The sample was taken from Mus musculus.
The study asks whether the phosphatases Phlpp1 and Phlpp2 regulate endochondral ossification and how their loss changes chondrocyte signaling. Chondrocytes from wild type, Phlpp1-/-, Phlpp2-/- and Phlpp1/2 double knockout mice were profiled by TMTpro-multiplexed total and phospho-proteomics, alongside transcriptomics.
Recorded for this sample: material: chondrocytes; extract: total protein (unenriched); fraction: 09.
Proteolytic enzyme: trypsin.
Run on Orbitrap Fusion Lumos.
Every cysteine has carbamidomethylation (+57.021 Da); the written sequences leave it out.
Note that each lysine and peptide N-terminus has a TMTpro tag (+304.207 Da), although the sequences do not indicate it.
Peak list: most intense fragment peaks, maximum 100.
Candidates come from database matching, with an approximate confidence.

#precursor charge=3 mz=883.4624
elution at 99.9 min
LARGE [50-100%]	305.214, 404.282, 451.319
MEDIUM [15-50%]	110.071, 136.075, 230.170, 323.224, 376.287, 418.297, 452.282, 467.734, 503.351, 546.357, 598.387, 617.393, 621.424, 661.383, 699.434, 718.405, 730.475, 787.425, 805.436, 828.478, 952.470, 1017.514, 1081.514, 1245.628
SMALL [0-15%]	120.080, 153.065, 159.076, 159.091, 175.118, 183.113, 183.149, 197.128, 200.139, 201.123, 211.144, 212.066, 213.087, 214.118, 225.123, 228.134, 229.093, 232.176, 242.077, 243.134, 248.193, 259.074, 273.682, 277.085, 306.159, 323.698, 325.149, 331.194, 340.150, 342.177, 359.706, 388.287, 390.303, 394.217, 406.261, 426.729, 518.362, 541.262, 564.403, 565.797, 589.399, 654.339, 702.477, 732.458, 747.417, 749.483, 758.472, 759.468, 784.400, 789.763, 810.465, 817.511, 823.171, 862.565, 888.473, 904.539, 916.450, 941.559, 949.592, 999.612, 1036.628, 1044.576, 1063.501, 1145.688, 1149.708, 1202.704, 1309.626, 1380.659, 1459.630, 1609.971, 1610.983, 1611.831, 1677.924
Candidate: LQDGSM[Oxidation]EIDAVNNLETFK 0.99
Elemental formula: C102[13C]14H188N24[15N]4O39S
Protein: Leukocyte cell-derived chemotaxin 1 (Cnmd, Q9Z1F6)
Residues: 86-103
Neutral mass: 2647.365 Da
Ion assignments: y1 at 451.319 | intact tag at 305.214 | b1 at 418.297 | b2 at 546.357 | b5 at 805.436 | b5-H2O at 787.425 | y2 at 598.387 | y3 at 699.434 | b4 at 718.405 | b7 at 1081.514 | b9-CH4SO at 1245.628 | b3 at 661.383 | y4 at 828.478 | b6 at 952.470 | b7-CH4SO at 1017.514 | b7-H2O at 1063.501 | a1 at 390.303 | F immonium at 120.080 | b6-CH4SO at 888.473 | b9 at 1309.626 | int(NNL) at 342.177 | a2 at 518.362 | y4-H2O at 810.465 | y5 at 941.559 | b10 at 1380.659